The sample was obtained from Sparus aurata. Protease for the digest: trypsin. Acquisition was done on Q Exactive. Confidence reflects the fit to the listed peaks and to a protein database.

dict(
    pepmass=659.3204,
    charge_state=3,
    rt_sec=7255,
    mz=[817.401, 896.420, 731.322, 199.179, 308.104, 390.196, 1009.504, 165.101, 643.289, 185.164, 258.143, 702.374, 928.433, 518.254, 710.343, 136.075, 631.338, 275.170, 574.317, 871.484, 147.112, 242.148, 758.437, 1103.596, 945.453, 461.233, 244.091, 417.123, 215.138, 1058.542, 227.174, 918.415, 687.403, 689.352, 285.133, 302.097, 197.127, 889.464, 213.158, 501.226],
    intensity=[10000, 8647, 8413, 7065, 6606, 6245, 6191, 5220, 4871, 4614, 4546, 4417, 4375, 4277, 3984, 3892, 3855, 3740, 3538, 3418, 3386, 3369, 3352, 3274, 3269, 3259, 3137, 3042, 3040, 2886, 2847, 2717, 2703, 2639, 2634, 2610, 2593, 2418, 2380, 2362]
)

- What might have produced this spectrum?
  LLDGEDFQLQDALQDQK [90%]

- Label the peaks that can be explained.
  817.401 [y7] | 199.179 [a2] | 390.196 [y3] | 643.289 [b6] | 258.143 [y2-NH3] | 702.374 [y6] | 928.433 [y8-NH3] | 518.254 [y4] | 631.338 [y5] | 275.170 [y2] | 147.112 [y1] | 242.148 [internal-QL] | 945.453 [y8] | 244.091 [internal-QD] | 417.123 [internal-DGED] | 1058.542 [y9] | 227.174 [b2] | 918.415 [b8] | 302.097 [internal-DGE] | 501.226 [y4-NH3]

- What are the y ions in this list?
  y1, y2, y3, y4, y5, y6, y7, y8 and y9.

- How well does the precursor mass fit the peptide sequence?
  Calc. m/z 659.3251, error -7.1 ppm.

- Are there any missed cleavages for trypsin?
  None.